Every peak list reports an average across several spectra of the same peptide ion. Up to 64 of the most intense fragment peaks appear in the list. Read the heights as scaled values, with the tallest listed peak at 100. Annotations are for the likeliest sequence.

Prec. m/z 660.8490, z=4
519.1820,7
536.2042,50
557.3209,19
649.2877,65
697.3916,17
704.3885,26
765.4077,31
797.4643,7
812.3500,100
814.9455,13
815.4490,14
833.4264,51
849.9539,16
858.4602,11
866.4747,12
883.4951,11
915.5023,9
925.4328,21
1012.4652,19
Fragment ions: 536.2042 y4, 649.2877 y5, 812.3500 y6, 925.4328 y7, 1012.4652 y8, 557.3209 b5, 704.3885 b6, 833.4264 b7, 765.4077 b13²⁺, 814.9455 b14²⁺, 858.4602 b15²⁺, 519.1820 y4-NH3, 849.9539 b15-NH3²⁺, 697.3916 internal PFKPIN, 815.4490 b14²⁺ iso1
Plausible peptides: {"KVTIDFEPFKPINVSLYLC(cam)DNK": "90%"}
PTMs: carbamidomethylation on C19; Chemical formula: C122H190N28O35S; Monoisotopic mass: 2639.3669 Da; Share of listed intensity explained: 92%; Backbone bonds with an ion: 9 of 21; Residues the ladder does not order: K1-D5, P8-N13, C19-K22

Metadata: The sample under study is from Zea mays. Method used for fragmentation: CID.